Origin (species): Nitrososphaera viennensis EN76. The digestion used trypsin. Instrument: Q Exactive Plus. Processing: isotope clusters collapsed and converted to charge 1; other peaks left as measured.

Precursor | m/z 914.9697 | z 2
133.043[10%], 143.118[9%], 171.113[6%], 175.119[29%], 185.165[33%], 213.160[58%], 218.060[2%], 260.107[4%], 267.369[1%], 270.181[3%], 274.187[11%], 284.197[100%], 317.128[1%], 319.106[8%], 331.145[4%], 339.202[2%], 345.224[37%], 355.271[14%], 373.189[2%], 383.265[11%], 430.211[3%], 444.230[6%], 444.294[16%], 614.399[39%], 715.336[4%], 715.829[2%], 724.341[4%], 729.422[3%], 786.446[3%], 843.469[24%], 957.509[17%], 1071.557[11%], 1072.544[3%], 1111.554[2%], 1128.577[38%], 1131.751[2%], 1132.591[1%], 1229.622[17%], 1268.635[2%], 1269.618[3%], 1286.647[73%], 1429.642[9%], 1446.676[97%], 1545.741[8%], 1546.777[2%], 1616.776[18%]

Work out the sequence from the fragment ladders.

A precursor at m/z 914.9697 with charge 2+ means a neutral mass of 1827.925 Da.

In the y series, reading runs from the C-terminus and begins at water plus a proton (19.018):
y1 175.119: +156.101 = R
y2 274.187: +99.068 = V
y3 345.224: +71.037 = A
y4 444.294: +99.070 = V
y6 614.399: +170.105 = possibly A + V, or G + L/I (order not shown)
y7 729.422: +115.023 = D
y8 786.446: +57.024 = G
y9 843.469: +57.023 = G
y10 957.509: +114.040 = N
y11 1071.557: +114.048 = N
y12 1128.577: +57.020 = G
y13 1229.622: +101.045 = T
y14 1286.647: +57.025 = G
y15 1446.676: +160.029 = C(+57.02)
y16 1545.741: +99.065 = V
y17 1616.776: +71.035 = A
From the end of the y ladder to the whole peptide (MH+): 212.16 = possibly L/I + V (order not shown)

b series, reading in from the N-terminus, initial value a proton (1.007):
b2 213.160: +212.153 = possibly L/I + V (order not shown)
b3 284.197: +71.037 = A
b4 383.265: +99.068 = V

Reading, N- to C-terminus: (212.153 Da)AVC(cam)GTGNNGGD(170.105 Da)VAVR (unresolved stretches are given as masses).

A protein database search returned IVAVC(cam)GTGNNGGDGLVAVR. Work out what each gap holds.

IV accounts for the 212.153 gap (calc. 212.152).
GL accounts for the 170.105 gap (calc. 170.106).
The peptide's calculated mass is 1827.926 Da.

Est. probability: 0.99
Ion assignments: 133.043 (imm. C(cam)) | 143.118 (internal-VA-28) | 171.113 (internal-VA) | 175.119 (y1) | 185.165 (a2) | 213.160 (b2) | 218.060 (internal-C(cam)G) | 260.107 (internal-VC(cam)) | 270.181 (internal-VAV) | 274.187 (y2) | 284.197 (b3) | 317.128 (internal-VC(cam)G) | 319.106 (internal-C(cam)GT) | 331.145 (internal-AVC(cam)) | 345.224 (y3) | 355.271 (a4) | 383.265 (b4) | 430.211 (internal-VAVC(cam)) | 444.294 (y4) | 614.399 (y6) | 729.422 (y7) | 786.446 (y8) | 843.469 (y9) | 957.509 (y10) | 1071.557 (y11) | 1111.554 (y12-17) | 1128.577 (y12) | 1229.622 (y13) | 1268.635 (y14-18) | 1269.618 (y14-17) | 1286.647 (y14) | 1429.642 (y15-17) | 1446.676 (y15) | 1545.741 (y16) | 1616.776 (y17)